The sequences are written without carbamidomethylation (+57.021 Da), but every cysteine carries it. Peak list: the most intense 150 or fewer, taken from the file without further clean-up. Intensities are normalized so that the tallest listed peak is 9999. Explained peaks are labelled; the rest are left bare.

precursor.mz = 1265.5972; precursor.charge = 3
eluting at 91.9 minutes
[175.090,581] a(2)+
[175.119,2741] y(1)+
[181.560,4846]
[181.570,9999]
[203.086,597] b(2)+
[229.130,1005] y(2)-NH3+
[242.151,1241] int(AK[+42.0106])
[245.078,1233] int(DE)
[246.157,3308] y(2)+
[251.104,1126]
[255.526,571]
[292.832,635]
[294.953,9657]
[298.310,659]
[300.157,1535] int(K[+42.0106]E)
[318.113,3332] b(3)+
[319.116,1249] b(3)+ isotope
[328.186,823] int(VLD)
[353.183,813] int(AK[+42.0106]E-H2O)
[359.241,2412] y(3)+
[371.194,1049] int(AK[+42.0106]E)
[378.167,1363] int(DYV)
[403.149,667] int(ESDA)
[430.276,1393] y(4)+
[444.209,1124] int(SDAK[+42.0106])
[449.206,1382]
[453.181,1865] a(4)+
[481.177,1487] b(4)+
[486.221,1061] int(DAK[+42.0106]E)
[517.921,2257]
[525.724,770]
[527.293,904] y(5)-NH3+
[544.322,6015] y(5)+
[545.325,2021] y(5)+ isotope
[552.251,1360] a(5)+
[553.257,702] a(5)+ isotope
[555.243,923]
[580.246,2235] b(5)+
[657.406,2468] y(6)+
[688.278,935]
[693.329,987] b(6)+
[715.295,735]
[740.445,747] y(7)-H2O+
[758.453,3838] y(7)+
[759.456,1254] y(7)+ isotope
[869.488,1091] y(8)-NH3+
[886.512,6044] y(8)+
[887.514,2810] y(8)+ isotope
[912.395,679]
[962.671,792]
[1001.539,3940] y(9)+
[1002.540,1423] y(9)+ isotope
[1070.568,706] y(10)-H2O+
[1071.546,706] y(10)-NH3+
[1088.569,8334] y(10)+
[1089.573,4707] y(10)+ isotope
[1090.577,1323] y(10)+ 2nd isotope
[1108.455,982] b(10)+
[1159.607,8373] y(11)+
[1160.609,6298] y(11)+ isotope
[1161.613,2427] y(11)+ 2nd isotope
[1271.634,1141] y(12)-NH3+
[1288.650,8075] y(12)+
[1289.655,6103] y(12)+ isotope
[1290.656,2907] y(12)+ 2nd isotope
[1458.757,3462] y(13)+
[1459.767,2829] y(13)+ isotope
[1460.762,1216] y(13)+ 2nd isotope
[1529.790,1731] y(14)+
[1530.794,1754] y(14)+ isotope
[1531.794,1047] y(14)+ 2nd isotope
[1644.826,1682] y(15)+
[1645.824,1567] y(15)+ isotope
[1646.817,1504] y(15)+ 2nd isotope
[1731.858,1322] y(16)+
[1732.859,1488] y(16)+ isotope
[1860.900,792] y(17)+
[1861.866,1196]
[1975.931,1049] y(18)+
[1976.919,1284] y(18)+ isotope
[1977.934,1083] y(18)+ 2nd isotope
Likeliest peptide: AMDYVLDDNADEGLALLDESDAK[+42.0106]EASDQTINALAR, probability 99%
Modified residues: acetylation on K23; Calculated monoisotopic mass: 3793.7476 Da; Share of listed intensity explained: 80%; Cleavages seen: 24 of 34; Organism: Saccharomyces cerevisiae; Measured neutral mass: 3793.770 Da; Stretches of unproven order: A1-M2, D7-A10, D11-L17

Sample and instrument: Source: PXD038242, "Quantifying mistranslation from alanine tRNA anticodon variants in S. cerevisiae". Material from Saccharomyces cerevisiae was analysed. Sample conditions: material: cells; medium: medium lacking leucine and uracil. Proteolytic enzyme: trypsin. Spectra were acquired by HCD fragmentation; the instrument was Orbitrap Eclipse.